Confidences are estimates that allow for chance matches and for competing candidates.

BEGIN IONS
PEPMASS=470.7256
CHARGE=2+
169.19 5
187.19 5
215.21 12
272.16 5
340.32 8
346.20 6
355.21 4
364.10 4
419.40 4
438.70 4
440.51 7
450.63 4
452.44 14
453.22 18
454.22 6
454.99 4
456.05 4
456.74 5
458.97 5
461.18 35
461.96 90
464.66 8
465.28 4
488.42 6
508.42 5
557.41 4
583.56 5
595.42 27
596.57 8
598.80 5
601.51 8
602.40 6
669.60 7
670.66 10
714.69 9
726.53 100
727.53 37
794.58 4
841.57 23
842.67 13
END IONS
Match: VDMSDFVK
Estimated probability: 0.95
Modified residues: none
Molecular formula: C41H65N9O14S
Calculated monoisotopic mass: 939.4372 Da
Error: -0.6 ppm
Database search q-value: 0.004
Precursor neutral mass: 939.437 Da
Ion assignments: 508.42 = y4, 595.42 = y5, 726.53 = y6, 841.57 = y7, 215.21 = b2, 346.20 = b3, 794.58 = b7, 187.19 = a2, 461.96 = precursor-18(2+), 596.57 = y5 M+1, 727.53 = y6 M+1, 842.67 = y7 M+1

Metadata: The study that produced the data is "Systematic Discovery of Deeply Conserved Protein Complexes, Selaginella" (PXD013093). The specimen is from Selaginella moellendorffii. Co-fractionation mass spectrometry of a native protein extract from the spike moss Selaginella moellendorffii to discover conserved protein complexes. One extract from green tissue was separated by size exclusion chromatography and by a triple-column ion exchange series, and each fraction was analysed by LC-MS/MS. Enzyme used for proteolysis: trypsin. For these measurements the instrument was Orbitrap Fusion Lumos. MS2 resolution: low (0.5 m/z tolerance).